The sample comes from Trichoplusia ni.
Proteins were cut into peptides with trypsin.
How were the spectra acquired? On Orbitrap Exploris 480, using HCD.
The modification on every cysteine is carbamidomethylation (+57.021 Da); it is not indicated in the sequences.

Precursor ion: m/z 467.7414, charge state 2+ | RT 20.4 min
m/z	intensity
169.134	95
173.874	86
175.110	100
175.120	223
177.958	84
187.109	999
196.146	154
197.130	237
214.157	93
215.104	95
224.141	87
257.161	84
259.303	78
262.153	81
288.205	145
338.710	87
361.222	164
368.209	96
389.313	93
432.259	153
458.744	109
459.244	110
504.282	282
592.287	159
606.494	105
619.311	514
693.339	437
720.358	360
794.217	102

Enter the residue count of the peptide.
Number of residues: 8.

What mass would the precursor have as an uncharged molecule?
(m/z − 1.00728) × 2 = 933.468 Da.

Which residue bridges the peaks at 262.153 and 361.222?
That is a gap of 99.069, so it matches valine (V) (residue mass 99.068).

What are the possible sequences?
QLTCAVSR
Chance of being right: 99%

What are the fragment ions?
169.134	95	?
173.874	86	?
175.110	100	?
175.120	223	y1
177.958	84	?
187.109	999	?
196.146	154	?
197.130	237	?
214.157	93	a2
215.104	95	?
224.141	87	b2-H2O
257.161	84	?
259.303	78	?
262.153	81	y2
288.205	145	?
338.710	87	?
361.222	164	y3
368.209	96	?
389.313	93	?
432.259	153	y4
458.744	109	prec-H2O^2+
459.244	110	prec-H2O^2+ 13C
504.282	282	?
592.287	159	y5
606.494	105	?
619.311	514	?
693.339	437	y6
720.358	360	?
794.217	102	?

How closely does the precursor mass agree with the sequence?
With a calculated m/z of 467.7424, the error comes to -2.1 ppm.

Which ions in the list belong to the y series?
y1, y2, y3, y4, y5 and y6.